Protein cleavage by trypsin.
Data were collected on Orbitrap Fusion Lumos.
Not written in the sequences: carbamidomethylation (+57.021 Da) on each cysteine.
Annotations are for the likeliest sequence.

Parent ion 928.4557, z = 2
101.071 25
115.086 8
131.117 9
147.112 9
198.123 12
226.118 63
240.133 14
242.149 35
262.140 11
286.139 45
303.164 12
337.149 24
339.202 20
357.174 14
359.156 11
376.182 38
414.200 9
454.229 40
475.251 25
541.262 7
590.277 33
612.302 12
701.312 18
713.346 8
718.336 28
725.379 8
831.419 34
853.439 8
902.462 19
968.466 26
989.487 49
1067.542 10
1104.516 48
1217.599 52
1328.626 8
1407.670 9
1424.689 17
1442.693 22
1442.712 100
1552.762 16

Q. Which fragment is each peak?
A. {"y1": 147.112, "y2": 262.140, "y3": 376.182, "y4": 475.251, "y5": 590.277, "y6": 718.336, "y7": 831.419, "y8": 902.462, "y9": 989.487, "y10": 1104.516, "y11": 1217.599, "y13": 1442.712, "b3": 286.139, "b4": 414.200, "y3-NH3": 359.156, "y6-NH3": 701.312, "y12-NH3": 1328.626, "y13-H2O": 1424.689, "y13-NH3++": 713.346, "y14-H2O": 1552.762, "int(QP-CO)": 198.123, "int(QP)": 226.118, "int(IQ)": 242.149, "int(IQP)": 339.202, "int(DIQ)": 357.174, "int(DIQP)": 454.229, "int(PQLDS)": 541.262, "int(PQLDSA)": 612.302, "immonium Q": 101.071}

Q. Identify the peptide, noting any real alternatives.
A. GDIQPQLDSALQDVNDK [0.99]

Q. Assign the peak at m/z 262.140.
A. At m/z 262.140 the ion is y2, which denotes the last 2 residues (DK), charge 1+.

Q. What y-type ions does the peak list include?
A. y1, y2, y3, y4, y5, y6, y7, y8, y9, y10, y11 and y13.

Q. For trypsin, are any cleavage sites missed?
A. The peptide contains none.

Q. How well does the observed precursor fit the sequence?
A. m/z (calc) = 928.4552; error = +0.5 ppm.